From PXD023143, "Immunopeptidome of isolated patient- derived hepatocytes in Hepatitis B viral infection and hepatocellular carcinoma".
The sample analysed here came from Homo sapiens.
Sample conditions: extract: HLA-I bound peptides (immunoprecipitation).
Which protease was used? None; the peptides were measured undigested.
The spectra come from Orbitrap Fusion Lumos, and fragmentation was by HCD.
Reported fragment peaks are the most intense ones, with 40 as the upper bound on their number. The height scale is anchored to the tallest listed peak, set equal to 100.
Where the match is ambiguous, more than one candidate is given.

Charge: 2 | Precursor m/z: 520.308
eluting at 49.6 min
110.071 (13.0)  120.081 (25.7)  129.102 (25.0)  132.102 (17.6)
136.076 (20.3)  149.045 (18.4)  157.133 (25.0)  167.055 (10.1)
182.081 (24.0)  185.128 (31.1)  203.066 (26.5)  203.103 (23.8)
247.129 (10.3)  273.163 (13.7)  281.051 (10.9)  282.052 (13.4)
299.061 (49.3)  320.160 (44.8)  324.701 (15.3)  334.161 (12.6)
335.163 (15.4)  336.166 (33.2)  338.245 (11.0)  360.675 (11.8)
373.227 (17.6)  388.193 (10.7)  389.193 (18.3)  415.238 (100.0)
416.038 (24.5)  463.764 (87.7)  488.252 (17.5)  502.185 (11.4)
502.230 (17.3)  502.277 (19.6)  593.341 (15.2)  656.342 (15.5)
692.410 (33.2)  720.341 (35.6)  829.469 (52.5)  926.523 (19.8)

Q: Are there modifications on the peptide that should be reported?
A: Modifications to report: none.

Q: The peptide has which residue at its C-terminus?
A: Tyrosine (Y).

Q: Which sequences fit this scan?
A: LPHVRAIAY
Posterior probability: 98%
Alternative assignments: -

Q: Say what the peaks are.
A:
mz,ion
182.08,y1+
593.34,y5+
692.41,y6+
829.47,y7+
415.24,y7++
926.52,y8+
463.76,y8++
110.07,imm(H)
136.08,imm(Y)